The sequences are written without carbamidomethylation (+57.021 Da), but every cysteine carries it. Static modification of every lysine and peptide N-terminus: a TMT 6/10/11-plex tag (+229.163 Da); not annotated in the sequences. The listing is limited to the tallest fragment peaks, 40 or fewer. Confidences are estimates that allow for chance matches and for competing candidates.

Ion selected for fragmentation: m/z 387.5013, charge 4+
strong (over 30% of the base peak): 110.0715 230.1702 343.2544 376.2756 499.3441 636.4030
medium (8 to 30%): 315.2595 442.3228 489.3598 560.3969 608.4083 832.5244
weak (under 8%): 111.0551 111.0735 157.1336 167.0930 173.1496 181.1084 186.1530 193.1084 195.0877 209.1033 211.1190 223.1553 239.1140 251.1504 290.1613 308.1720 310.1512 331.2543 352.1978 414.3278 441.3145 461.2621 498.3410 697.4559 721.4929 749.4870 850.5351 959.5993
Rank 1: IVGHLTHALK
Probability: 0.99
Modifications: only the fixed ones
Molecular formula: C66[13C]8H125N17[15N]2O16
Monoisotopic mass: 1545.9761 Da
Precursor error: +0.0 ppm
Explained intensity: 93%
Bond coverage: 9 of 9
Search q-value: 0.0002
Protein match: Acetyl-CoA acetyltransferase, mitochondrial (ACAT1, P24752)
Residues: 394-403
Measured neutral mass: 1545.976 Da
Order taken from the database: none
Ion assignments: 376.28 = y1; 489.36 = y2; 560.40 = y3; 697.46 = y4; 343.25 = b1; 442.32 = b2; 499.34 = b3; 636.40 = b4; 749.49 = b5; 850.54 = b6; 832.52 = b6-H2O; 315.26 = a1; 414.33 = a2; 608.41 = a4; 721.49 = a5; 167.09 = internal GH-CO; 181.11 = internal HA-CO; 195.09 = internal GH; 209.10 = internal HA; 211.12 = internal TH-CO; 223.16 = internal HL-CO; 239.11 = internal TH; 251.15 = internal HL; 308.17 = internal GHL; 310.15 = internal THA; 352.20 = internal HLT; 110.07 = Imm-H; 230.17 = tag ion; 111.07 = Imm-H 13C

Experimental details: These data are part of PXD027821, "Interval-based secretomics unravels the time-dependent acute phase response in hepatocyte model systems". Origin (species): Homo sapiens. The sample: material: secretome (cell culture supernatant). Digest: trypsin. Instrument for these spectra: Q Exactive.